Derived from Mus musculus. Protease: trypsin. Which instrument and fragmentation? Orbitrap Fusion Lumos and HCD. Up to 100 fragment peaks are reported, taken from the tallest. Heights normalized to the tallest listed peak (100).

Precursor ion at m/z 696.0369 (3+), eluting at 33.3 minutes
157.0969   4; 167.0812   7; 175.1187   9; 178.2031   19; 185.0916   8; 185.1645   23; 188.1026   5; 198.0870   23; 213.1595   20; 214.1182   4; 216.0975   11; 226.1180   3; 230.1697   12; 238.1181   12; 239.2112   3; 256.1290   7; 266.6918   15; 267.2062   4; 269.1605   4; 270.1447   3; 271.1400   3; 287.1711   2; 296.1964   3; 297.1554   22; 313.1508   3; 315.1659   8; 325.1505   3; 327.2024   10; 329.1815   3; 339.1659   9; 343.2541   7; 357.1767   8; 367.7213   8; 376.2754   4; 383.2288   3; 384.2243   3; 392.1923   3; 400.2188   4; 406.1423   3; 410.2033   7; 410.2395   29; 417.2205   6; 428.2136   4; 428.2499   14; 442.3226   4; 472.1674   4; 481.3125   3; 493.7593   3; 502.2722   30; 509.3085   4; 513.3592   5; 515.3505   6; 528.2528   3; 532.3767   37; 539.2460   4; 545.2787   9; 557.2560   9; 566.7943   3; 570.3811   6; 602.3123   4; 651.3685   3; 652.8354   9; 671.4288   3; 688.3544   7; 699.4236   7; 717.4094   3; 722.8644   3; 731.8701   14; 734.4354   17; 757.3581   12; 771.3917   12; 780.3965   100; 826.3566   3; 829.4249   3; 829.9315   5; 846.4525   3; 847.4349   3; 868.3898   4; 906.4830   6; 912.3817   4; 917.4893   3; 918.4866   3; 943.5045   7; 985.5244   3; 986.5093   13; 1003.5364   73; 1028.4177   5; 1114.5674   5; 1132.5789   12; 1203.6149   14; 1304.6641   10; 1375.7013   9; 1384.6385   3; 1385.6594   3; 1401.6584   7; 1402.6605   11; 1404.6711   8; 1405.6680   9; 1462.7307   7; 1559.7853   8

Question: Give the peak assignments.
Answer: int. PS-CO 157.0969; int. PS-H2O 167.0812; y1 175.1187; int. PS 185.0916; a2 185.1645; int. NT-CO 188.1026; int. NT-H2O 198.0870; b2 213.1595; int. VN 214.1182; int. NT 216.0975; whole tag 230.1697; int. PSA-H2O 238.1181; int. PSA 256.1290; y2++ 266.6918; int. VNT-H2O 297.1554; int. VNT 315.1659; b3 327.2024; int. PSAT 357.1767; y4++ 367.7213; b4-H2O 410.2395; int. PSATA 428.2136; b4 428.2499; int. PGDSD 472.1674; y7-NH3++ 493.7593; y7++ 502.2722; b5-H2O 509.3085; y2-NH3 515.3505; y2 532.3767; int. PSATAE 557.2560; y8++ 566.7943; y9++ 602.3123; y10++ 652.8354; y11++ 688.3544; y4-NH3 717.4094; y12-H2O++ 722.8644; y12++ 731.8701; y4 734.4354; y13-H2O++ 771.3917; y13++ 780.3965; int. PGDSDK(tmt) 829.4249; y14++ 829.9315; y6 906.4830; y7-H2O 985.5244; y7-NH3 986.5093; y7 1003.5364; y8-H2O 1114.5674; y8 1132.5789; y9 1203.6149; y10 1304.6641; y11 1375.7013; y12 1462.7307; y13 1559.7853

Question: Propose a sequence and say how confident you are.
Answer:
1. LVNTVPSATAEPGDSDK(tmt)R	99%

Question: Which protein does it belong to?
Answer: Probable cysteine--tRNA ligase, mitochondrial (Cars2, Q8BYM8), residues 192 to 209.

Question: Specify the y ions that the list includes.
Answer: y1, y2, y4, y6, y7, y8, y9, y10, y11, y12, y13 and y14.

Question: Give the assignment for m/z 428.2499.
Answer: m/z 428.2499 = b4; the first 4 residues (LVNT), charge 1+.